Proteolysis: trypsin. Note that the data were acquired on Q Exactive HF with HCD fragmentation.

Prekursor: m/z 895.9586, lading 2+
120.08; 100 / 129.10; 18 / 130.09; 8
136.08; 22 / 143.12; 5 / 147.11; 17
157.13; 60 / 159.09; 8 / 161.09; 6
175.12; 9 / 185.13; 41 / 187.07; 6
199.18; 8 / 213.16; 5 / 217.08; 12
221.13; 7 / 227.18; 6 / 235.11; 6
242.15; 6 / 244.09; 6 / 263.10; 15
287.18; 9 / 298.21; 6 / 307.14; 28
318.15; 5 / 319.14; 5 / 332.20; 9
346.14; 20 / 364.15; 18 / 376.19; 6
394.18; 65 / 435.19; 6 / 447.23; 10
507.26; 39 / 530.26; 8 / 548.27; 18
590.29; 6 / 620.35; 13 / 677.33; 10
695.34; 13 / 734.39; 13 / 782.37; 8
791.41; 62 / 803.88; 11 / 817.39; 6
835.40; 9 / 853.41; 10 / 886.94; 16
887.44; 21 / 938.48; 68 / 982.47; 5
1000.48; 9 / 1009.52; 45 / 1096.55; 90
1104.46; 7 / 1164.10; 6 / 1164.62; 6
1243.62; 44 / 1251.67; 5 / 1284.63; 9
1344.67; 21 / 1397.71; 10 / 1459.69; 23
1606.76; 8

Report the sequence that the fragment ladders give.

The neutral mass calculated from the precursor m/z 895.9586 and charge 2+ is 1789.903 Da.

y ions: C-terminus first, starting mass water plus a proton (19.018):
y1 147.11: +128.09 = K
y2 307.14: +160.03 = C(+57.02)
y3 394.18: +87.04 = S
y4 507.26: +113.08 = L/I
y5 620.35: +113.09 = L/I
y6 734.39: +114.04 = N
y7 791.41: +57.02 = G
y8 938.48: +147.07 = F
y9 1009.52: +71.04 = A
y10 1096.55: +87.03 = S
y11 1243.62: +147.07 = F
y12 1344.67: +101.05 = T
y13 1459.69: +115.02 = D
y14 1606.76: +147.07 = F
How far from the last y ion to MH+? 184.15 = residues left unassigned

Reading the b ions from the N-terminus, with a proton (1.007) as the start:
b2 185.13: +184.12 = possibly A + L/I (order not shown)
b3 332.20: +147.07 = F
b4 447.23: +115.03 = D
b5 548.27: +101.04 = T
b6 695.34: +147.07 = F
b7 782.37: +87.03 = S
b8 853.41: +71.04 = A
b9 1000.48: +147.07 = F
b? 1284.63: +284.15 = possibly Q + R (order not shown)
b? 1397.71: +113.08 = L/I
From the last b ion to the whole peptide (MH+ - H2O): 375.19 = residues left unassigned

These singly charged ions give only part of the sequence: <gap 184.12>FDTFSAFGNLLSC(+57.02)K. Any L could be I.

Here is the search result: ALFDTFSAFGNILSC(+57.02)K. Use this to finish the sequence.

184.12: AL, 184.121 by calculation
Total: 1789.871 Da calculated, 1789.903 Da from the precursor.

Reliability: very high
Peak identities:
m/z 120.08: imm F
m/z 129.10: y1-H2O
m/z 130.09: y1-NH3
m/z 147.11: y1
m/z 157.13: a2
m/z 185.13: b2
m/z 199.18: int. IL-CO
m/z 217.08: int. DT
m/z 227.18: int. IL
m/z 235.11: int. FS
m/z 263.10: int. FD
m/z 307.14: y2
m/z 319.14: int. FGN
m/z 332.20: b3
m/z 346.14: int. FDT-H2O
m/z 364.15: int. FDT
m/z 376.19: int. LFD
m/z 394.18: y3
m/z 447.23: b4
m/z 507.26: y4
m/z 530.26: b5-H2O
m/z 548.27: b5
m/z 620.35: y5
m/z 677.33: b6-H2O
m/z 695.34: b6
m/z 734.39: y6
m/z 782.37: b7
m/z 791.41: y7
m/z 803.88: y14++
m/z 835.40: b8-H2O
m/z 853.41: b8
m/z 886.94: p-H2O++
m/z 887.44: p-NH3++
m/z 938.48: y8
m/z 982.47: b9-H2O
m/z 1000.48: b9
m/z 1009.52: y9
m/z 1096.55: y10
m/z 1243.62: y11
m/z 1284.63: b12
m/z 1344.67: y12
m/z 1397.71: b13
m/z 1459.69: y13
m/z 1606.76: y14